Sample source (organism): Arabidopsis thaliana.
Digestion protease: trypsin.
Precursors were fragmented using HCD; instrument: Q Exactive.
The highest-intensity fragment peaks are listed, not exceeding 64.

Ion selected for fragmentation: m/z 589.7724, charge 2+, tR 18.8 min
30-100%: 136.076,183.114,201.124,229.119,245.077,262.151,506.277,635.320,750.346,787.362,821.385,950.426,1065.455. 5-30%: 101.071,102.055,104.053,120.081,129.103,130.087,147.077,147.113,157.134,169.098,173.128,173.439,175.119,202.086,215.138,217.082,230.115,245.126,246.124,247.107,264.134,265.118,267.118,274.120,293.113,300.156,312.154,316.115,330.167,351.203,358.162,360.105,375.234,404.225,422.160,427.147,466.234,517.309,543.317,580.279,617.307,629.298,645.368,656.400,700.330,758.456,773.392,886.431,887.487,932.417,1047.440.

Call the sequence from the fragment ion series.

Neutral mass 1177.530 Da (precursor m/z 589.7724, 2+).

y series, C-terminal residue first, counted from water plus a proton (19.018):
y1 175.119: +156.101 = R
y2 262.151: +87.032 = S
y3 375.234: +113.083 = L/I
y4 506.277: +131.043 = M
y5 635.320: +129.043 = E
y6 750.346: +115.026 = D
y7 821.385: +71.039 = A
y8 950.426: +129.041 = E
y9 1065.455: +115.029 = D
What is left from the last y ion to MH+: 113.08 = L/I

b ladder from the N-terminus, baseline proton = 1.007:
b2 229.119: +228.112 = a gap consistent with D + L/I, or E + V, or M + P
b3 358.162: +129.043 = E

The peptide matched here is LDEADEMLSR; its mass is calculated as 1177.529 Da. These steps cannot tell L from I.

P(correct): 99%
Marked peaks: immonium E at 102.06; immonium M at 104.05; y1 at 175.12; a2 at 201.12; int DE-CO at 217.08; b2 at 229.12; int DE at 245.08; y2-NH3 at 245.13; y2 at 262.15; int DEA at 316.12; a3 at 330.17; b3 at 358.16; y3 at 375.23; y4 at 506.28; y5-H2O at 617.31; y5 at 635.32; y6 at 750.35; y7 at 821.39; y8-H2O at 932.42; y8 at 950.43; y9-H2O at 1047.44; y9 at 1065.46